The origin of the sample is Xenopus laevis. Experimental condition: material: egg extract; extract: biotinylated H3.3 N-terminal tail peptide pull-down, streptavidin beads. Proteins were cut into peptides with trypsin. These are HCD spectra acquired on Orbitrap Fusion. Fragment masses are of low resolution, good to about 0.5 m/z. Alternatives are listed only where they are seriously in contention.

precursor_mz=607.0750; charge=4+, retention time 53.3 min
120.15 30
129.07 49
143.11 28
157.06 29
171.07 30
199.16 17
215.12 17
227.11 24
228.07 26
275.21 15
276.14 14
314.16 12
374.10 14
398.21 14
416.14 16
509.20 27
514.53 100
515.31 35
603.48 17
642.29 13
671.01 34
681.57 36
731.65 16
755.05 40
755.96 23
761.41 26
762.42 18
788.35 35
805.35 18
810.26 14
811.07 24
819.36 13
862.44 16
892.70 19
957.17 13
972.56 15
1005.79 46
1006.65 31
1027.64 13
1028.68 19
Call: VASSAPEFQFGVTNKTPEFLKK (firm)
Theoretical neutral mass: 2424.2689 Da | Explained intensity: 47% | Backbone bonds with an ion: 11 of 21 | Observed mass: 2424.271 Da
Matched peaks:
120.15 30 immonium F
129.07 49 y(1)-H2O
143.11 28 a(2)
157.06 29 unknown
171.07 30 b(2)
199.16 17 unknown
215.12 17 unknown
227.11 24 unknown
228.07 26 unknown
275.21 15 y(2)
276.14 14 unknown
314.16 12 unknown
374.10 14 unknown
398.21 14 b(5)-H2O
416.14 16 b(5)
509.20 27 unknown
514.53 100 unknown
515.31 35 unknown
603.48 17 y(10)^2
642.29 13 b(7)
671.01 34 y(17)^3
681.57 36 y(12)^2
731.65 16 unknown
755.05 40 y(13)^2
755.96 23 unknown
761.41 26 y(6)
762.42 18 unknown
788.35 35 unknown
805.35 18 unknown
810.26 14 unknown
811.07 24 unknown
819.36 13 y(14)^2
862.44 16 y(7)
892.70 19 y(15)^2
957.17 13 y(16)^2
972.56 15 y(8)-H2O
1005.79 46 y(17)^2
1006.65 31 unknown
1027.64 13 unknown
1028.68 19 unknown